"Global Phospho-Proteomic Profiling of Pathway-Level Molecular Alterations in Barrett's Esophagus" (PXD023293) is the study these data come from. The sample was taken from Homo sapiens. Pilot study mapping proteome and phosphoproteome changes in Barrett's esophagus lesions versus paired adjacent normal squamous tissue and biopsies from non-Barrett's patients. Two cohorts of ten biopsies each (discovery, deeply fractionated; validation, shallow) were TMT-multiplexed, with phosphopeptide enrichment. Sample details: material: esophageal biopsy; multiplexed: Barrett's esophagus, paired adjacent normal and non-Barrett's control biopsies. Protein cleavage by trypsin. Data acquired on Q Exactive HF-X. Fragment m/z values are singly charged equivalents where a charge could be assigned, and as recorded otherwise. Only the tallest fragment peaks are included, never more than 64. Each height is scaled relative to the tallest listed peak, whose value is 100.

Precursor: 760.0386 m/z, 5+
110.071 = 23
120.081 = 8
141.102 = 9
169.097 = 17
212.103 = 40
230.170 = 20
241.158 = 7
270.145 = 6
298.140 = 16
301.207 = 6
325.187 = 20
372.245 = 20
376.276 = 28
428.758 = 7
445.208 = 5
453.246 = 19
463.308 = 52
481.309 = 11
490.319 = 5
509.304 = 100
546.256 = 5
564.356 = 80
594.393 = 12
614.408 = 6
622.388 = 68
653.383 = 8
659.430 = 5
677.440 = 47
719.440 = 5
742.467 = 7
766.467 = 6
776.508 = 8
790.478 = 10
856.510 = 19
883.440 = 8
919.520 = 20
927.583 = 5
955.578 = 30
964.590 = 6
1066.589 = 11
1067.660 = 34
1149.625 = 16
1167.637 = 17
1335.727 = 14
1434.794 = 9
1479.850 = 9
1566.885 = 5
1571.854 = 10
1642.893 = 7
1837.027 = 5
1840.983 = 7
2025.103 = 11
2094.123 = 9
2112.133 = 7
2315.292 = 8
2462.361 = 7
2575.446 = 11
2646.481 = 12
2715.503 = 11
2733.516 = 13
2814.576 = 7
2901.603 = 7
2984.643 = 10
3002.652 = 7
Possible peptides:
  (tmt)-AAHLPAEFTPAVHASLDK(tmt)FLASVSTVLTSK(tmt) | 0.99
PTMs: a TMT 6/10/11-plex tag on the N-terminus, a TMT 6/10/11-plex tag on K18 and a TMT 6/10/11-plex tag on K30; Calculated monoisotopic mass: 3795.1543 Da; Source protein: Hemoglobin subunit alpha (HBA1, P69905); Position in protein: 111-140; Protein's organism: Homo sapiens; Measured neutral mass: 3795.157 Da; Order not shown by the fragments: P10-A11, S15-K18, S24-T25
Labelled peaks: 110.071 [immonium H]; 120.081 [immonium F]; 141.102 [int(PA-CO)]; 169.097 [int(PA)]; 230.170 [tag ion]; 270.145 [int(TPA)]; 298.140 [int(PAE)]; 301.207 [b1]; 372.245 [b2]; 376.276 [y1]; 445.208 [int(PAEF)]; 463.308 [y2]; 481.309 [a3]; 509.304 [b3]; 546.256 [int(PAEFT)]; 564.356 [y3]; 594.393 [a4]; 622.388 [b4]; 659.430 [y4-H2O]; 677.440 [y4]; 719.440 [b5]; 776.508 [y5]; 790.478 [b6]; 919.520 [b7]; 964.590 [y7]; 1066.589 [b8]; 1149.625 [b9-H2O]; 1167.637 [b9]; 1335.727 [b11]; 1434.794 [b12]; 1571.854 [b13]; 1642.893 [b14]; 2315.292 [b18]; 2462.361 [b19]; 2575.446 [b20]; 2646.481 [b21]; 2715.503 [b22-H2O]; 2733.516 [b22]; 2814.576 [b23-H2O]; 2901.603 [b24-H2O]; 3002.652 [b25-H2O]